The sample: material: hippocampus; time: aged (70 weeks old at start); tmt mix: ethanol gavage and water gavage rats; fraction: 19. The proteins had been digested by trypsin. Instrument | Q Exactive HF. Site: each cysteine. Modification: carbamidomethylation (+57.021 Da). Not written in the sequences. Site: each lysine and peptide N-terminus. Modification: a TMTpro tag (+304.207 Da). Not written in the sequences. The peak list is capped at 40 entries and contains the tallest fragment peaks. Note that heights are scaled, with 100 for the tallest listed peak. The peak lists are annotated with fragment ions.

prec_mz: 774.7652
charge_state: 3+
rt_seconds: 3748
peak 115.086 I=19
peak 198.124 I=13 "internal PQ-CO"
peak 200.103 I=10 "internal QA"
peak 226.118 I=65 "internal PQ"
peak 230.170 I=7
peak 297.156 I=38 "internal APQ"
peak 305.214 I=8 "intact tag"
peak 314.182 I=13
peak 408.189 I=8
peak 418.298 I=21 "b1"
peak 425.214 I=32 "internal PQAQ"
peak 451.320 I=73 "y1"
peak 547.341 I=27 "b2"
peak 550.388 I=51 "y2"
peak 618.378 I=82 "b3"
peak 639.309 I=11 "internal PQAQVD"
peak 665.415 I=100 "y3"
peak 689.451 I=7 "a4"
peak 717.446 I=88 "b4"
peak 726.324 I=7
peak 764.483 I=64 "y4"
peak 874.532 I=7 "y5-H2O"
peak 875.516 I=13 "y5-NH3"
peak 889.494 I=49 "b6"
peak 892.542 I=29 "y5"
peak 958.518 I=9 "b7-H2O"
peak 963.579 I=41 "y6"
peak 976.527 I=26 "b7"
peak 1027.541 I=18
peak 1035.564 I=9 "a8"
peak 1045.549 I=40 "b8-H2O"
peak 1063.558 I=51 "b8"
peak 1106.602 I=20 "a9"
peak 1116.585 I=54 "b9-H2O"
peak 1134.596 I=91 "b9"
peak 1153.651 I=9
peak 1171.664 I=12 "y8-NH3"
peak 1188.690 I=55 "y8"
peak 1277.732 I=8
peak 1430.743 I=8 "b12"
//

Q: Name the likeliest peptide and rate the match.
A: IEAVGDSSAPQAQVDVK (99%)

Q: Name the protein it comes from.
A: RNA polymerase II-associated protein 3 (Rpap3, Q68FQ7), residues 492 to 508; number of other genes with the same peptide: 1.

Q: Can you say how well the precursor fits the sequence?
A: Error +0.6 ppm vs. calculated m/z 774.7647.